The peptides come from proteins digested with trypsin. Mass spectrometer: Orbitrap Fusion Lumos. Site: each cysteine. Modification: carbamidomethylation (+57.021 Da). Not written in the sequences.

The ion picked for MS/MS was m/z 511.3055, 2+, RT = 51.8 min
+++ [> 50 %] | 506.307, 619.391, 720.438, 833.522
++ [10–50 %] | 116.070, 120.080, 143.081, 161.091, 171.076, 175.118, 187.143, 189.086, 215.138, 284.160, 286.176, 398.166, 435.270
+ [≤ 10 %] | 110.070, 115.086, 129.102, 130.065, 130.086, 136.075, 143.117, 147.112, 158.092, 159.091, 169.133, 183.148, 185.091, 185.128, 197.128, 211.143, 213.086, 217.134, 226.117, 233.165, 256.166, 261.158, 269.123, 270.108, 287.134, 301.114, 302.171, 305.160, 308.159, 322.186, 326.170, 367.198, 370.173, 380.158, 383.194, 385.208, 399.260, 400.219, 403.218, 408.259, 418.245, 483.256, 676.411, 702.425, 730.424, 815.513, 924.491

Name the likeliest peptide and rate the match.
STLTLALFR
Match probability: 0.99

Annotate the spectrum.
y6+ 720.438, y5+ 619.391, y7+ 833.522, y4+ 506.307, b2+ 189.086, a2+ 161.091, b3-H2O+ 284.160, F immonium 120.080, y1+ 175.118, TL internal 215.138, TL-CO internal 187.143, y3+ 435.270, TLA internal 286.176, b2-H2O+ 171.076, y2+ 322.186, b4-H2O+ 385.208, y7-H2O+ 815.513, y2-NH3+ 305.160, TL-H2O internal 197.128, b4+ 403.218, LTLA internal 399.260, y6-H2O+ 702.425, y7-H2O++ 408.259, LF internal 261.158, b3+ 302.171, y3-NH3+ 418.245, LA internal 185.128, LF-CO internal 233.165, y1-NH3+ 158.092

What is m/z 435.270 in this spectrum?
The identity of the m/z 435.270 peak is y3+: the last 3 residues (LFR), charge 1+.